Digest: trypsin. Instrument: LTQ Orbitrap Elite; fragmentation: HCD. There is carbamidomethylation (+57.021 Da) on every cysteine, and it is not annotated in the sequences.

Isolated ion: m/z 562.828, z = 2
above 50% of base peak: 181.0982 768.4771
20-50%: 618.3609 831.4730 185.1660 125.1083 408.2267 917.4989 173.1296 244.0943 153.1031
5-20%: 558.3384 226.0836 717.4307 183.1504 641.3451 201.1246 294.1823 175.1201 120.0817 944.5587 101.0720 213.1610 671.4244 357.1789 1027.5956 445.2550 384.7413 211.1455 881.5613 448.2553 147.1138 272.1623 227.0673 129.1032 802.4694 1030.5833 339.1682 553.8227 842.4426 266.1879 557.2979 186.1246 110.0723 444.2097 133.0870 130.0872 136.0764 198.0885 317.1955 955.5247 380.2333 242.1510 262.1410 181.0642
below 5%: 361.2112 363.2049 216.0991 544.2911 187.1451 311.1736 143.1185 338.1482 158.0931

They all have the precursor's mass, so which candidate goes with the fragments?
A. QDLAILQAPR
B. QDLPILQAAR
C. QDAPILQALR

Answer: B
b and y ion matches: 6 for A, 10 for B and 3 for C.

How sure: 99%
Fragment annotation:
175.1201	y1 +R
317.1955	y3 +AA
445.2550	y4 +Q
558.3384	y5 +L
671.4244	y6 +I
768.4771	y7 +P
384.7413	y7^2
881.5613	y8 +L
244.0943	b2 +QD
357.1789	b3 +L
158.0931	y1-17
226.0836	b2-18
227.0673	b2-17
339.1682	b3-18
101.0720	a1
216.0991	a2
553.8227	parent-18^2